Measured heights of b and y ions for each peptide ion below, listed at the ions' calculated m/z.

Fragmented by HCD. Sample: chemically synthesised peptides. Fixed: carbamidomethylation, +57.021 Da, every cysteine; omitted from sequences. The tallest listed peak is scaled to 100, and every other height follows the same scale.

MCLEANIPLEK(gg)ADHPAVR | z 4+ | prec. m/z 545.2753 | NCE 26
175.119(1) = y1,
221.642(1) = y4(2+),
292.078(5) = b2,
405.162(2) = b3,
442.277(6) = y4,
449.577(40) = y11(3+),
487.272(1) = y12(3+),
504.273(3) = y8(2+),
534.205(3) = b4,
568.794(7) = y9(2+),
579.336(3) = y5,
605.242(4) = b5,
625.336(8) = y10(2+),
629.674(2) = y16(3+),
673.862(100) = y11(2+),
683.018(3) = y17(3+),
694.363(1) = y6,
719.285(20) = b6,
730.404(2) = y12(2+),
765.400(2) = y7,
787.426(2) = y13(2+),
822.944(4) = y14(2+),
832.369(5) = b7,
887.466(2) = y15(2+)

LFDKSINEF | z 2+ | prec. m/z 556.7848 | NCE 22
166.086(47) = y1,
261.160(41) = b2,
295.129(9) = y2,
376.187(7) = b3,
409.172(9) = y3,
409.724(4) = b7(2+),
474.245(32) = b8(2+),
500.243(3) = y8(2+),
504.282(4) = b4,
522.256(2) = y4,
591.314(3) = b5,
609.288(3) = y5,
704.398(12) = b6,
737.383(8) = y6,
818.441(26) = b7,
852.410(100) = y7,
947.483(46) = b8,
999.478(29) = y8

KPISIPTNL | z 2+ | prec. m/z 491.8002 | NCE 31
132.102(22) = y1,
226.155(9) = b2,
246.145(15) = y2,
318.708(4) = b6(2+),
339.239(18) = b3,
347.193(3) = y3,
426.271(9) = b4,
444.245(20) = y4,
539.355(100) = b5,
737.456(17) = b7,
851.499(19) = b8

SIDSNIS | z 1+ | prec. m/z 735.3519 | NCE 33
201.123(82) = b2,
219.134(10) = y2,
316.150(100) = b3,
403.182(37) = b4,
517.225(41) = b5,
630.309(43) = b6

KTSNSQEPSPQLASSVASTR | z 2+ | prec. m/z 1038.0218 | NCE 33
175.119(4) = y1,
276.167(4) = y2,
317.182(1) = b3,
363.199(6) = y3,
431.225(2) = b4,
434.236(10) = y4,
518.257(4) = b5,
533.304(4) = y5,
558.804(3) = y11(2+),
620.336(6) = y6,
646.315(7) = b6,
650.846(1) = y13(2+),
707.368(14) = y7,
775.358(33) = b7,
778.405(15) = y8,
779.397(4) = y15(2+),
872.411(1) = b8,
891.489(8) = y9,
959.443(8) = b9,
1019.548(2) = y10,
1116.601(28) = y11,
1184.554(1) = b11,
1203.633(7) = y12,
1297.638(3) = b12,
1300.686(100) = y13,
1368.675(3) = b13,
1429.728(16) = y14,
1557.787(5) = y15,
1644.819(3) = y16

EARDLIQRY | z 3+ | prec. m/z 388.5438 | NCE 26
182.081(1) = y1,
290.166(3) = y4(2+),
338.182(6) = y2,
466.241(100) = y3,
472.215(7) = b4,
482.272(3) = y7(2+),
517.791(5) = y8(2+),
579.325(14) = y4,
585.299(22) = b5

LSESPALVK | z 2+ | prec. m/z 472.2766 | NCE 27
147.113(10) = y1,
201.123(53) = b2,
246.181(11) = y2,
264.181(6) = y5(2+),
330.166(2) = b3,
359.265(6) = y3,
415.735(4) = y8(2+),
417.198(4) = b4,
430.302(2) = y4,
527.355(33) = y5,
585.288(4) = b6,
614.387(49) = y6,
743.430(78) = y7,
830.462(100) = y8

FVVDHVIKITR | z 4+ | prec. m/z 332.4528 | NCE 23
175.119(4) = y1,
195.129(4) = y3(2+),
247.144(9) = b2,
259.176(6) = y4(2+),
276.167(16) = y2,
289.524(7) = y7(3+),
315.719(3) = y5(2+),
327.866(5) = y8(3+),
360.889(99) = y9(3+),
365.253(7) = y6(2+),
389.251(21) = y3,
393.912(49) = y10(3+),
433.782(23) = y7(2+),
491.296(100) = y8(2+),
517.346(13) = y4,
540.830(47) = y9(2+),
630.430(10) = y5,
729.498(9) = y6

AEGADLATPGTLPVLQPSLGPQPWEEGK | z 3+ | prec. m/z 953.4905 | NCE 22
333.177(5) = y3,
485.735(5) = y8(2+),
557.257(5) = b6,
628.294(14) = b7,
662.830(95) = y12(2+),
726.859(9) = y13(2+),
729.341(32) = b8,
745.352(23) = y6,
881.462(14) = y16(2+),
970.463(23) = y8,
984.463(5) = b11,
1027.484(45) = y9,
1065.565(41) = y20(2+),
1097.547(41) = b12,
1116.089(14) = y21(2+),
1140.568(9) = y10,
1293.668(23) = b14,
1324.653(100) = y12,
1406.753(9) = b15,
1452.712(9) = y13,
1534.811(36) = b16

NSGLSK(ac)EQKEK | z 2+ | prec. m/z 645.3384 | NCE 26
147.113(17) = y1,
202.082(32) = b2,
259.104(47) = b3,
276.155(16) = y2,
372.188(10) = b4,
459.748(12) = y7(2+),
544.801(55) = y9(2+),
588.317(51) = y10(2+),
831.457(12) = y6,
918.489(100) = y7,
1031.573(13) = y8,
1088.595(29) = y9,
1143.564(16) = b10

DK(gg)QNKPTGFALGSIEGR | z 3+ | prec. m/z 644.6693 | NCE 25
232.140(5) = y2,
358.172(8) = b2,
361.183(6) = y3,
366.206(5) = y7(2+),
401.725(1) = y8(2+),
463.738(2) = b7(2+),
474.267(6) = y4,
475.259(2) = y9(2+),
486.231(7) = b3,
492.249(2) = b8(2+),
561.299(18) = y5,
565.783(13) = b9(2+),
601.302(43) = b10(2+),
602.820(10) = y12(2+),
618.321(100) = y6,
657.844(27) = b11(2+),
666.867(4) = y13(2+),
686.354(6) = b12(2+),
723.889(7) = y14(2+),
728.369(6) = b5,
729.870(3) = b13(2+),
731.405(41) = y7,
786.412(1) = b14(2+),
787.918(12) = y15(2+),
802.442(24) = y8,
850.934(1) = b15(2+),
926.469(2) = b7,
949.510(3) = y9,
983.490(3) = b8,
1006.532(6) = y10,
1107.579(2) = y11,
1130.559(4) = b9,
1201.596(8) = b10,
1204.632(4) = y12

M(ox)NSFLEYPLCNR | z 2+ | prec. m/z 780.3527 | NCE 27
175.119(2) = y1,
262.086(39) = b2,
289.162(5) = y2,
349.118(21) = b3,
449.193(9) = y3,
496.186(12) = b4,
562.277(3) = y4,
609.270(8) = b5,
659.329(100) = y5,
738.313(9) = b6,
822.393(66) = y6,
901.376(5) = b7,
951.435(57) = y7,
1064.519(45) = y8,
1211.588(27) = y9,
1298.620(18) = y10,
1412.663(2) = y11